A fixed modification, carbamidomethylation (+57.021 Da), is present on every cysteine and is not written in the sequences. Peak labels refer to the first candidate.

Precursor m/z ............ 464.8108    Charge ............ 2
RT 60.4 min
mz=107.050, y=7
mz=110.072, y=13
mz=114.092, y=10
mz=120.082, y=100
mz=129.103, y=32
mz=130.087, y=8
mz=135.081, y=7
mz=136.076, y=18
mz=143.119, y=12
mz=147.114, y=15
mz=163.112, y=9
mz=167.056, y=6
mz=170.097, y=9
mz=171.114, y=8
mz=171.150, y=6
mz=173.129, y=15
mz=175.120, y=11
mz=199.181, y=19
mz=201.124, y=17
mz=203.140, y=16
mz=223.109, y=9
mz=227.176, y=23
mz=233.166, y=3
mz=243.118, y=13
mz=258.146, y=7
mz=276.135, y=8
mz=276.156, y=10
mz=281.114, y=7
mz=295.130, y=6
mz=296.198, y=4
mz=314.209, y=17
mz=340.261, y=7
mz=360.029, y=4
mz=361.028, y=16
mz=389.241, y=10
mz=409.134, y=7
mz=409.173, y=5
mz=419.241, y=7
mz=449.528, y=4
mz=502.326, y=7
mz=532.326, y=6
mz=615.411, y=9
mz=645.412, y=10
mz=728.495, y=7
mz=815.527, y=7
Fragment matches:
mz,ion
129.103,y1-H2O+
130.087,y1-NH3+
147.114,y1+
173.129,a2+
201.124,b2+
258.146,y2-H2O+
276.156,y2+
296.198,b3-H2O+
314.209,b3+
340.261,LLL internal
389.241,y3+
502.326,y4+
615.411,y5+
728.495,y6+
815.527,y7+
Best candidate: LSLLLLEK, 0.99
Chemical formula: C44H81N9O12
Mass error: +7.1 ppm
Matched intensity: 31%
Cleavages seen: 7 of 7
From protein: Triokinase/FMN cyclase (TKFC, A0A9L0T180)
Location: 435-442
Organism: Equus caballus
Residues whose order the peaks leave open: none

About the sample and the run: The material is from Equus caballus. Recorded for this sample: material: synovial fluid; extract: ProteoMiner depleted. Proteins were cut into peptides with trypsin. These spectra were measured on Q Exactive.